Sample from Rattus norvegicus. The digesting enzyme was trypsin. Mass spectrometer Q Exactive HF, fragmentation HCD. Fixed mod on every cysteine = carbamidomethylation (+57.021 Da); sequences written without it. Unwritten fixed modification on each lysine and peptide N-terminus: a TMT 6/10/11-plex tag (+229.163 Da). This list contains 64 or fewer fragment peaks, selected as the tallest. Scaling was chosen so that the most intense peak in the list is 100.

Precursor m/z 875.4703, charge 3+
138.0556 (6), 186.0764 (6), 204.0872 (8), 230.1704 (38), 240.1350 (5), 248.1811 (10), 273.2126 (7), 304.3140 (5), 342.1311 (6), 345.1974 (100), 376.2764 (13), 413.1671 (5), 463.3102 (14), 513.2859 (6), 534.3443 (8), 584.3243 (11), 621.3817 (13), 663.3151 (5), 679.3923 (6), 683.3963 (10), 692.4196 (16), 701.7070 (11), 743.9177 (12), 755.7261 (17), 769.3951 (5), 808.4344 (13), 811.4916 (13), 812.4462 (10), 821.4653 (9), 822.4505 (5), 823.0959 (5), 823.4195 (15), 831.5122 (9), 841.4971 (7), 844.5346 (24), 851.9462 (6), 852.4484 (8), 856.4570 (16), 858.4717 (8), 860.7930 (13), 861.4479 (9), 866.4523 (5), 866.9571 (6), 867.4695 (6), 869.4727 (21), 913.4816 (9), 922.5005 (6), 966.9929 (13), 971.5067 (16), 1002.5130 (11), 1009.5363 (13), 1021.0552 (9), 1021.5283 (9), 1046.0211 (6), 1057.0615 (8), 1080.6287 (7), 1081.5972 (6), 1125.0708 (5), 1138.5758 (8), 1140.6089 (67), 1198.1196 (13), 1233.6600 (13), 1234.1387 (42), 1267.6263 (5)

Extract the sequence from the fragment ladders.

Precursor m/z = 875.4703, charge = 3+, neutral mass = 2623.389 Da.

With water plus a proton (19.018) as the starting point, the y ladder from the C-terminus reads:
y1 376.2764: +357.2586 = K(+229.16)
y2 463.3102: +87.0338 = S
y3 534.3443: +71.0341 = A
y4 621.3817: +87.0374 = S
y5 692.4196: +71.0379 = A
y6 821.4653: +129.0457 = E
y7 922.5005: +101.0352 = T
y8 1009.5363: +87.0358 = S
y9 1138.5758: +129.0395 = E
y10 1267.6263: +129.0505 = E
Going from the last y ion to the whole peptide (MH+): 1356.77 = a gap, left open

b-ion ladder, read starting at the N-terminus, from a single proton (1.007):
b1 345.1974: +344.1901 = D with the terminal +229.16
b3 513.2859: +168.0885 = perhaps A + P (order unknown)
b4 584.3243: +71.0384 = A
b5 683.3963: +99.0720 = V
b7 913.4816: +230.0853 = perhaps E + T (order unknown)

Across the two ladders, b 913.4816 to the complement of y 1267.6263: 444.30 = perhaps K(+229.16) + S (order unknown)

Putting the steps together: D[gap 168.0885]AV[gap 230.0853][gap 444.30]EESTEASASK. This is not a full sequence.

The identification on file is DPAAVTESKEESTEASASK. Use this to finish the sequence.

PA accounts for the 168.0885 gap (calc. 168.090).
TE accounts for the 230.0853 gap (calc. 230.090).
SK(+229.16) accounts for the 444.30 gap (calc. 444.290).
Its calculated mass is 2623.380 Da, and the precursor gives 2623.389.

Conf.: secure, 99%
Explained peaks: 376.2764 (y1), 463.3102 (y2), 534.3443 (y3), 621.3817 (y4), 692.4196 (y5), 821.4653 (y6), 922.5005 (y7), 1009.5363 (y8), 1138.5758 (y9), 1267.6263 (y10), 856.4570 (y12^2), 971.5067 (y14^2), 1021.0552 (y15^2), 1140.6089 (y18^2), 345.1974 (b1), 513.2859 (b3), 584.3243 (b4), 683.3963 (b5), 913.4816 (b7), 679.3923 (b9^2), 743.9177 (b10^2), 808.4344 (b11^2), 851.9462 (b12^2), 966.9929 (b14^2), 1002.5130 (b15^2), 1046.0211 (b16^2), 1125.0708 (b18^2), 869.4727 (prec-18^3), 240.1350 (PAA internal), 230.1704 (intact tag), 852.4484 (b12^2 isotope)